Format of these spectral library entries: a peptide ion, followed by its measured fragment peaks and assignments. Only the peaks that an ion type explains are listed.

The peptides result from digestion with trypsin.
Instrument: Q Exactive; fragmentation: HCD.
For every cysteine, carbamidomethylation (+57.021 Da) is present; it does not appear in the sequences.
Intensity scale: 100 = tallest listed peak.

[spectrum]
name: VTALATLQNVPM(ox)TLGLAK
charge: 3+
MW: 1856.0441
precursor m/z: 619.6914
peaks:
129.102 21 (y1-H2O)
130.086 8 (y1-NH3)
147.113 14 (y1)
173.128 24 (a2)
183.113 23 (b2-H2O)
201.123 29 (b2)
218.150 11 (y2)
242.150 11 (internal-GLA)
244.165 8 (a3)
254.150 31 (b3-H2O)
268.165 9 (internal-TAL-H2O)
272.160 11 (b3)
286.176 11 (internal-TAL)
343.197 7 (internal-TLQ)
346.143 6 (internal-PM(ox)T)
356.193 7 (internal-LQN)
357.214 12 (internal-TALA)
357.249 7 (a4)
385.244 8 (b4)
388.255 14 (y4)
391.742 7 (y8-CH4SO++)
423.741 46 (y8++)
456.282 8 (b5)
501.340 7 (y5)
539.319 17 (b6-H2O)
602.387 11 (y6)
629.332 8 (internal-PM(ox)TLGL)
652.404 12 (b7-H2O)
749.426 6 (y7)
780.463 6 (b8-H2O)
782.477 68 (y8-CH4SO)
798.479 6 (b8)
846.475 100 (y8)
912.515 7 (b9)
945.545 6 (y9)
1059.586 7 (y10)
Confidence: 99%